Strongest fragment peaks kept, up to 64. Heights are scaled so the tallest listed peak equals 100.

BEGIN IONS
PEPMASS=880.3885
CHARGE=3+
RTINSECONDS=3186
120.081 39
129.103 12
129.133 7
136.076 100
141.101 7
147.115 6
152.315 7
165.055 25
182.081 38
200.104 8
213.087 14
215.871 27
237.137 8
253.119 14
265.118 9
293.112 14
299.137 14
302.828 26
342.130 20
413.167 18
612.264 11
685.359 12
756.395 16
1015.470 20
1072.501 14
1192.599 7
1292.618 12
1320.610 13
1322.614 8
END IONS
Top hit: TARENLAGSDGFTPDEAAQYYEAY 0.90
Elemental formula: C115H163N29O43
Calculated mass: 2638.1460 Da
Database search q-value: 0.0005
Order not fixed by the main ion series: T1-L6, G8-D10, F12-T13, P14-E22
Marked peaks: y1 = 182.081 | y2 = 253.119 | b6 = 685.359 | b7 = 756.395 | b10 = 1015.470 | b11 = 1072.501 | b13 = 1320.610 | a13 = 1292.618 | internal PD = 213.087 | internal YE-28 = 265.118 | internal YE = 293.112 | internal PDE = 342.130 | internal PDEA = 413.167 | imm. F = 120.081 | imm. Y = 136.076

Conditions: Peptides were produced with trypsin as the protease. Mass spectrometer: Q Exactive HF.